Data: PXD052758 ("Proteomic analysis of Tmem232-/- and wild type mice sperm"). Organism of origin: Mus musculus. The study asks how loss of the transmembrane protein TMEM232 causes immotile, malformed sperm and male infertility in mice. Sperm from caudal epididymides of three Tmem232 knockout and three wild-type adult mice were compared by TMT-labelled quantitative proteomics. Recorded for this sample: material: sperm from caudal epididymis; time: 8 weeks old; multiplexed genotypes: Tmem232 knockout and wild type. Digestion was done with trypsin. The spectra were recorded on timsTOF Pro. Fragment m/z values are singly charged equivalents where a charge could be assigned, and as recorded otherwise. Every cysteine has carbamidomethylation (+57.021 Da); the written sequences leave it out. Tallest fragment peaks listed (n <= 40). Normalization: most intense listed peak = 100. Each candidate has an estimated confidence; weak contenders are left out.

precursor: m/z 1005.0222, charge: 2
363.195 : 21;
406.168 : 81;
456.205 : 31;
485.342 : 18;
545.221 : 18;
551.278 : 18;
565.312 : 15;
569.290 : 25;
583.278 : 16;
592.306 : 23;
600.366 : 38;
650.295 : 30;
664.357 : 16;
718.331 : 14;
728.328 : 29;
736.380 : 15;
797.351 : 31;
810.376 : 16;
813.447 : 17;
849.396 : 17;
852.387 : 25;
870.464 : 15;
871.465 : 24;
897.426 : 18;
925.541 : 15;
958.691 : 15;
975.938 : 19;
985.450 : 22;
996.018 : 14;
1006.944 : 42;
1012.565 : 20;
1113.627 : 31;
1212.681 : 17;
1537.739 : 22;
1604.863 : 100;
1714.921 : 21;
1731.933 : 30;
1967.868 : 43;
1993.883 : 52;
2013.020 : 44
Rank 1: YNQPFFVTSLPDDKIPK
Certainty: very strong
Formula: C95H141N21O27 | Explained intensity: 37% | Source protein: Tripeptidyl-peptidase 2 (Tpp2, Q64514) | Residues: 945-961 | Protein's organism: Mus musculus | Neutral mass: 2008.030 Da | Order not shown by the fragments: Y1-N2, P4-F5, L10-D12, K14-K17
What each peak is: b3 (406.168), internal PDDK (456.205), y4 (485.342), internal PDDKI (569.290), y5 (600.366), b5 (650.295), b6 (797.351), y8 (925.541), precursor-H2O^2+ (996.018), y9 (1012.565), y10 (1113.627), y11 (1212.681), y15-NH3 (1714.921), y15 (1731.933)